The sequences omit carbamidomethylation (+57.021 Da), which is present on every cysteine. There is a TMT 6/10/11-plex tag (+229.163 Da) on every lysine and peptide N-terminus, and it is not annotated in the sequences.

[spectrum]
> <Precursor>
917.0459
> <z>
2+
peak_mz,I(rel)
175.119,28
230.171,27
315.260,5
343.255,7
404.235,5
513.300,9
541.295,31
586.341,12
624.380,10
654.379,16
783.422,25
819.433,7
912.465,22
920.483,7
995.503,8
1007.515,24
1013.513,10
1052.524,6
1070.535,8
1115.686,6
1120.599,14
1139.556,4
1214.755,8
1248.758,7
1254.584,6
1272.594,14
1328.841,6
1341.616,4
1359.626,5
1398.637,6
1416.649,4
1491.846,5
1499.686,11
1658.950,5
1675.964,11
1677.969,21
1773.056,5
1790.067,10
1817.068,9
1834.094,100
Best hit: LQDKATVLTTER
Confidence: 0.90
PTMs: only the fixed ones; Molecular formula: C74[13C]8H143N19[15N]2O25; Precursor error: -0.0 ppm; Matched intensity: 19%; Cleavages seen: 5 of 11; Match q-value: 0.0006
Marked peaks:
175.119: y1
230.171: cleaved tag
586.341: b3
624.380: y9 2+
1214.755: b7
343.255: b1
1115.686: b6
315.260: a1

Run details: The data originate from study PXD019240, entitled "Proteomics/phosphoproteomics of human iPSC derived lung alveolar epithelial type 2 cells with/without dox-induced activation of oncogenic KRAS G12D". Taxonomy: Homo sapiens. Sample details: strain: iPSC line with NKX2-1 GFP and SFTPC tdTomato reporters; material: iPSC-derived alveolar epithelial type 2 cells; genotype: doxycycline-inducible KRAS G12D in AAVS1; extract: whole proteome; tmt mix: doxycycline vs vehicle. Proteins were proteolysed with trypsin. For these measurements the instrument was Q Exactive HF-X. The peak lists were processed by MaxQuant, which moves fragments of known charge to their 1+ m/z.